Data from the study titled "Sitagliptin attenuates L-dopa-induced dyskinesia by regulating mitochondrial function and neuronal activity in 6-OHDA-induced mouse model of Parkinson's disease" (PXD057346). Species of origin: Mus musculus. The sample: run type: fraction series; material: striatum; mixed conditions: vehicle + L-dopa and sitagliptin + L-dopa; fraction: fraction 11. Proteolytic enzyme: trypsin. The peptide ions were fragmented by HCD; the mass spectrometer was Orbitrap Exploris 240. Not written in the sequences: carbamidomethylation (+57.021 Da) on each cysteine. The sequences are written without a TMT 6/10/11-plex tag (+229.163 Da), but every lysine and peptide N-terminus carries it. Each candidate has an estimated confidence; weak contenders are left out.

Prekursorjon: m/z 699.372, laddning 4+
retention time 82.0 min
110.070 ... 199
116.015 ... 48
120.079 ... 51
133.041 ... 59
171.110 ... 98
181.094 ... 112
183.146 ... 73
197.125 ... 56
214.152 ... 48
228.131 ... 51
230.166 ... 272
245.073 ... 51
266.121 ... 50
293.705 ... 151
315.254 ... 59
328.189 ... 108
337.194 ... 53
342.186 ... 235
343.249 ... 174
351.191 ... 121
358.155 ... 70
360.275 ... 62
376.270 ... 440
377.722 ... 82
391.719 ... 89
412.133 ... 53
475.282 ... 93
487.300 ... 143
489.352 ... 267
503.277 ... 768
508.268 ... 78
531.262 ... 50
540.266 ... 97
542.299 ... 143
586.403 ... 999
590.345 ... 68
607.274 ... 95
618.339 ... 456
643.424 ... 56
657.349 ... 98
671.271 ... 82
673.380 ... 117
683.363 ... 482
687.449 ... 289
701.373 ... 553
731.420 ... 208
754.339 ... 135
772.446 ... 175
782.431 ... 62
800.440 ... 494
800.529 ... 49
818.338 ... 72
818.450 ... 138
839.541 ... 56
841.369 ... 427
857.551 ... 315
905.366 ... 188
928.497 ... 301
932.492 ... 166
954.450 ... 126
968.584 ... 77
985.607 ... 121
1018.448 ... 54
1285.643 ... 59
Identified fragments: 376.270 -> y1, 489.352 -> y2, 586.403 -> y3, 293.705 -> y3++, 687.449 -> y4, 800.529 -> y5, 857.551 -> y6, 985.607 -> y7, 343.249 -> b1, 503.277 -> b2, 701.373 -> b4, 800.440 -> b5, 928.497 -> b6, 1285.643 -> b9, 839.541 -> y6-H2O, 968.584 -> y7-NH3, 683.363 -> b4-H2O, 782.431 -> b5-H2O, 315.254 -> a1, 475.282 -> a2, 673.380 -> a4, 772.446 -> a5, 171.110 -> GL internal, 228.131 -> VQ internal, 245.073 -> ED internal, 266.121 -> HQ internal, 358.155 -> LED internal, 412.133 -> CNH internal, 110.070 -> Imm-H, 133.041 -> Imm-C(cam), 230.166 -> tag ion
Candidate: LCPTVQLEDICNHQGLTPLK (confidence 0.99)
Mods: only the fixed ones | Calculated mass: 2793.4923 Da | Matched intensity: 64% | Cleavages seen: 13 of 19 | Order not shown by the fragments: P3-T4, L7-D9, I10-H13
Probably mixed in: TVGMLSNM[Oxidation]ISFYDM[Oxidation]AR/3 at m/z 699.66, with 487.300 -> b3, 618.339 -> b4, 671.271 -> y5, 731.420 -> b5, 818.338 -> y6, 818.450 -> b6, 905.366 -> y7, 932.492 -> b7, 1018.448 -> y8